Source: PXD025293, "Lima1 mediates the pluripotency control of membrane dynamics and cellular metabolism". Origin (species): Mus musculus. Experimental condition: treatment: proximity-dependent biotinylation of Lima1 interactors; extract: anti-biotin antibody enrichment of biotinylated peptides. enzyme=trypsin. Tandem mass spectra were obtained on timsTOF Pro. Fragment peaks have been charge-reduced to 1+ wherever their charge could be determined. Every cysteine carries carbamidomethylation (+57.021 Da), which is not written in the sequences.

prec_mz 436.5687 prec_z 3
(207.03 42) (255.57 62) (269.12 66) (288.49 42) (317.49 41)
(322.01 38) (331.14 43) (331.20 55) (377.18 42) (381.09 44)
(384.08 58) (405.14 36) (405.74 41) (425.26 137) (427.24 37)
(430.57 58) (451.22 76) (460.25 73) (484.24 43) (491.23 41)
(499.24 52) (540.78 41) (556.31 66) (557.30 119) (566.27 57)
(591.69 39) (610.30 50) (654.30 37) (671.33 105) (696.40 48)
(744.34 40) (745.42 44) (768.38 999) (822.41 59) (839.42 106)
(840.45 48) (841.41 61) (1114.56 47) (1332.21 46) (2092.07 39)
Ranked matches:
1. LLNQAPDMLHR (confidence 0.99)
PTMs: none | Error: +2.0 ppm | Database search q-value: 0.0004 | Species: Mus musculus | Specificity: one end was not made by the enzyme | Stretches of unproven order: L1-N3, L9-R11
Fragment ions: [(425.26, "y3"), (430.57, "prec-18(3+)"), (484.24, "y8(2+)"), (556.31, "y4"), (654.30, "y5-17"), (671.33, "y5"), (768.38, "y6"), (839.42, "y7")]